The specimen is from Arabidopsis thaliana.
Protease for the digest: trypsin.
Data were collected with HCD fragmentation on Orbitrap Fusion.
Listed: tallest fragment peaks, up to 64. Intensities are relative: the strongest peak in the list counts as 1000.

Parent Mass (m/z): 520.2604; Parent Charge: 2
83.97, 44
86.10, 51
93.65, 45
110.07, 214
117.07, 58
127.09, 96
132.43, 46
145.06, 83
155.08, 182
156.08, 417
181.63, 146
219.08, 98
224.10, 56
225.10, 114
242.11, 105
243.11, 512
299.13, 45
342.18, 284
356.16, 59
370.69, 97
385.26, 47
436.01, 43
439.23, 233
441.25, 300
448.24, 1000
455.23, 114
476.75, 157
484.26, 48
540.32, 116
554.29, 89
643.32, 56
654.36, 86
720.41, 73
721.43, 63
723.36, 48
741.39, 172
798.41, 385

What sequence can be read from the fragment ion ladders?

The precursor at m/z 520.2604 with charge 2+ has a neutral mass of 1038.506 Da.

y series, C-terminal residue first, counted from water plus a proton (19.018):
y1 156.08: +137.06 = H
y2 243.11: +87.03 = S
y3 342.18: +99.07 = V
y4 441.25: +99.07 = V
y5 540.32: +99.07 = V
y6 654.36: +114.04 = N
y7 741.39: +87.03 = S
y8 798.41: +57.02 = G
Gap between the last y ion and the whole peptide (MH+): 241.10 = a gap that this step does not resolve

b ladder from the N-terminus, baseline proton = 1.007:
b2 145.06: +144.05 = a mass that would fit G + S
b3 242.11: +97.05 = P
b4 299.13: +57.02 = G

These steps get as far as <144.05>PGSNVVVSH, leaving the gaps open.

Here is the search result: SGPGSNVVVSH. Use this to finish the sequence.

SG accounts for the 144.05 gap (calc. 144.053).
Calculated mass 1038.509 Da; observed 1038.506 Da.

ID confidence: near certain
Ions assigned: 448.24 [y9^2] | 243.11 [y2] | 156.08 [y1] | 798.41 [y8] | 441.25 [y4] | 342.18 [y3] | 439.23 [y9-H2O^2] | 110.07 [Imm-H] | 155.08 [int. GP] | 741.39 [y7] | 476.75 [y10^2] | 540.32 [y5] | 455.23 [int. PGSNV] | 225.10 [y2-H2O] | 242.11 [b3] | 127.09 [int. GP-CO] | 554.29 [int. PGSNVV] | 654.36 [y6] | 145.06 [b2] | 356.16 [int. PGSN] | 117.07 [a2] | 224.10 [b3-H2O] | 299.13 [b4]